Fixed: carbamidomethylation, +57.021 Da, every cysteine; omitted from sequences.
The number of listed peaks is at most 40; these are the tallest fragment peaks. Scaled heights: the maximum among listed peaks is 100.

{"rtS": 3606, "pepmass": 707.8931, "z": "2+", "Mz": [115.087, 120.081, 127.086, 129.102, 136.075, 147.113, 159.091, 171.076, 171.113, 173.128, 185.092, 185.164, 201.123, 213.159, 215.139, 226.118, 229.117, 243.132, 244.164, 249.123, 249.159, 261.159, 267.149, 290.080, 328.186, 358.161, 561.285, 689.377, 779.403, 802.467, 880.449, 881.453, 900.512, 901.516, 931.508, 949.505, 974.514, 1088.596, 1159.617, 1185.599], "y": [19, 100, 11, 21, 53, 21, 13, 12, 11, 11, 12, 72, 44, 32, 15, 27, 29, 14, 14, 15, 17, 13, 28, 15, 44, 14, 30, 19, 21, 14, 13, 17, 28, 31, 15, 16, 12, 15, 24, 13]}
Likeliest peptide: no reliable match

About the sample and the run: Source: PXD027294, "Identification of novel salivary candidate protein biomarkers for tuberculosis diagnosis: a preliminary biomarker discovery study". The sample was taken from Homo sapiens. Experimental condition: material: saliva. Enzymatic digestion was performed using trypsin. Spectra were acquired by HCD fragmentation; the instrument was Q Exactive.